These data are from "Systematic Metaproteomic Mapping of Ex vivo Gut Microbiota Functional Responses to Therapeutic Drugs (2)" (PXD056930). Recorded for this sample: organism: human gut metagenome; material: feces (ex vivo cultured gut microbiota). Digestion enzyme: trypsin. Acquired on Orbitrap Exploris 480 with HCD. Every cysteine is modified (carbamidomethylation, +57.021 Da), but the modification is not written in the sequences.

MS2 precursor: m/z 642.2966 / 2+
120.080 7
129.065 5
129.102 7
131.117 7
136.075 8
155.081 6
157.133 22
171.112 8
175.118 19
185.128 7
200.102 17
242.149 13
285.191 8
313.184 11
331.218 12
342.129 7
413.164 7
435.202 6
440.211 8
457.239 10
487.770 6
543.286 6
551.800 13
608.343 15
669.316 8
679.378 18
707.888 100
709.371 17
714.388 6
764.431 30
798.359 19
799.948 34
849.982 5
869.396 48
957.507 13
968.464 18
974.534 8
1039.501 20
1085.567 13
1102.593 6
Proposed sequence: ICWDPGFGFGK (about even)
Observed mass: 1282.579 Da
Annotation:
120.080	imm(F)
129.102	y1-H2O
709.371	y7
Likely co-fragmented peptide: KDVNPDEAVAIGAAIQGSVLTGERR (4+, m/z 642.35): y1 175.118, y2 331.218, b4 457.239, b6 669.316, b7 798.359, b8 869.396, b9 968.464, y9 974.534, b10 1039.501, y10 1102.593